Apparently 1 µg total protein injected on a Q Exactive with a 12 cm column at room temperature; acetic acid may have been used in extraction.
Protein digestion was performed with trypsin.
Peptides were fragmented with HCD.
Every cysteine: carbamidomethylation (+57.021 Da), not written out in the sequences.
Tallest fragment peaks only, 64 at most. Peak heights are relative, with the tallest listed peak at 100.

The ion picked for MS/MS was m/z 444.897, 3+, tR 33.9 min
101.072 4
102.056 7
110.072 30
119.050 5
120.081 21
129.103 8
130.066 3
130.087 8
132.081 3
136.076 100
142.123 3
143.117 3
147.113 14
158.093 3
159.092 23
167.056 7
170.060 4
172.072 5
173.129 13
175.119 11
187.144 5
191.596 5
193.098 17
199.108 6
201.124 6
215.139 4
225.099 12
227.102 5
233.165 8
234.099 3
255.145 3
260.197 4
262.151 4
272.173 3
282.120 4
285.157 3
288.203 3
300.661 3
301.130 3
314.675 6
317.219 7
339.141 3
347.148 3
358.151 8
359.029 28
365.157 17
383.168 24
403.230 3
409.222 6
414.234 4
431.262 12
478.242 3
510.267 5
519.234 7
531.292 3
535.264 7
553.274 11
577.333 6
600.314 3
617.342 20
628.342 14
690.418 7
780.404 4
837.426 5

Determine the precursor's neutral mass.
Subtract 1.00728 from the m/z and multiply the result by 3: 1331.669 Da.

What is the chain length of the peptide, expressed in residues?
Residue count: 12.

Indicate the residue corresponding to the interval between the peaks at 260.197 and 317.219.
Observed difference: 57.022. Matching residue: glycine (G). Residue mass: 57.021.

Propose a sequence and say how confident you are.
HSGTLGYWNGIK (0.99)

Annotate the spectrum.
147.113 [y1 +K], 260.197 [y2 +I], 317.219 [y3 +G], 431.262 [y4 +N], 617.342 [y5 +W], 780.404 [y6 +Y], 837.426 [y7 +G], 225.099 [b2 +HS], 282.120 [b3 +G], 383.168 [b4 +T], 553.274 [b6 +LG], 129.103 [y1-H2O], 130.087 [y1-NH3], 414.234 [y4-NH3], 600.314 [y5-NH3], 300.661 [y5-NH3(2+)], 365.157 [b4-H2O], 478.242 [b5-H2O], 535.264 [b6-H2O], 172.072 [int. NG], 187.144 [int. TL-CO], 215.139 [int. TL], 285.157 [int. NGI], 301.130 [int. WN], 358.151 [int. WNG], 110.072 [Imm-H], 136.076 [Imm-Y], 159.092 [Imm-W]

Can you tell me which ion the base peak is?
The ion Imm-Y gives the peak at m/z 136.076; it corresponds to the immonium ion of tyrosine.